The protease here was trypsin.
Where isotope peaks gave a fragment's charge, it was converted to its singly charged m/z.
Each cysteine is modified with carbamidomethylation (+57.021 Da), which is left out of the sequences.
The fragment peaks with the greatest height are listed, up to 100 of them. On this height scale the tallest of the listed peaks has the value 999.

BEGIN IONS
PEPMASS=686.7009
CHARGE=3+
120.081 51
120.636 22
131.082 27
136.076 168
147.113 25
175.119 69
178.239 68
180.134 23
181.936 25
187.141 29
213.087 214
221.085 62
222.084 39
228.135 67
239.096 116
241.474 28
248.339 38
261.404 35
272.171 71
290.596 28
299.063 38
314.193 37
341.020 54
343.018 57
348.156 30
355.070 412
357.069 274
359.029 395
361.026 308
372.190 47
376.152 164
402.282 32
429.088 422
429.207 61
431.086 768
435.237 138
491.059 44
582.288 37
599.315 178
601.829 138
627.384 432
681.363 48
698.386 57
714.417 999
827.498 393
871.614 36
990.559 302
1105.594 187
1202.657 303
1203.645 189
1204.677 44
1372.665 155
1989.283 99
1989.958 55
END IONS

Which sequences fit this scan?
- VQSNVAVGTPDYISPEILR: 99%

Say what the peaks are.
* 136.076 = Imm-Y
* 175.119 = y1
* 213.087 = int(PD)
* 228.135 = b2
* 314.193 = y5^2+
* 372.190 = int(SNVA)
* 376.152 = int(PDY)
* 429.207 = b4
* 582.288 = b6-NH3
* 599.315 = b6
* 601.829 = y10^2+
* 627.384 = y5
* 681.363 = b7-NH3
* 698.386 = b7
* 714.417 = y6
* 827.498 = y7
* 990.559 = y8
* 1105.594 = y9
* 1202.657 = y10

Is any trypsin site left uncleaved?
No site was missed.

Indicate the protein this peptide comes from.
non-specific serine/threonine protein kinase (LOC118276640, A0A9R0DZ51, Spodoptera frugiperda), residues 281 to 299; it is shared, with other genes numbering 2.

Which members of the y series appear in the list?
y1, y5, y6, y7, y8, y9 and y10.